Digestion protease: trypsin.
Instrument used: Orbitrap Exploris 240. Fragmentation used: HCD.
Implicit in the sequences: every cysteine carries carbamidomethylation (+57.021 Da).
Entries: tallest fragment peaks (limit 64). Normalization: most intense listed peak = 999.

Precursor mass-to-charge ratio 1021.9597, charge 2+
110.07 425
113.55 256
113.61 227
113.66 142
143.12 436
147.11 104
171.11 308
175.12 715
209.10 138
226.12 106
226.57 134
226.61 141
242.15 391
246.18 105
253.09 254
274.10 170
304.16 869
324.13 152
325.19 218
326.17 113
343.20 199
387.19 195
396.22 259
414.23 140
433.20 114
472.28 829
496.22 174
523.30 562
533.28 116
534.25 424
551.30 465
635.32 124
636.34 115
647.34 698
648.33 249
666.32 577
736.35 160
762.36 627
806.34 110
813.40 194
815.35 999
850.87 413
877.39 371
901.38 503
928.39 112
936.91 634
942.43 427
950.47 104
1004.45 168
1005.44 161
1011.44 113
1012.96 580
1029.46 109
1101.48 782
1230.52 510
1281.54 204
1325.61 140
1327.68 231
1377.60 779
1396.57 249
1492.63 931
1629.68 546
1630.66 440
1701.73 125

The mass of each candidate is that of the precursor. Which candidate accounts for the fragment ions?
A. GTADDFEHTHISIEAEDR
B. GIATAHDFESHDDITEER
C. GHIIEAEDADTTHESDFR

B.

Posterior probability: 99%
Matched peaks:
ion	m/z
immonium H	110.07
a2	143.12
b2	171.11
y1	175.12
internal-AH	209.10
b3	242.15
internal-HD	253.09
y2	304.16
internal-AHD	324.13
b4-H2O	325.19
b4	343.20
b5-H2O	396.22
b5	414.23
y3	433.20
a6	523.30
b6-H2O	533.28
y4	534.25
b6	551.30
y5	647.34
b7	666.32
y6	762.36
y13-H2O 2+	806.34
b8	813.40
y13 2+	815.35
y14 2+	850.87
y7	877.39
y15 2+	901.38
y16-NH3 2+	928.39
y16 2+	936.91
b9	942.43
b10-H2O	1011.44
precursor-H2O 2+	1012.96
b10	1029.46
y9	1101.48
y10	1230.52
b12	1281.54
y11	1377.60
b13	1396.57
y12	1492.63
y13	1629.68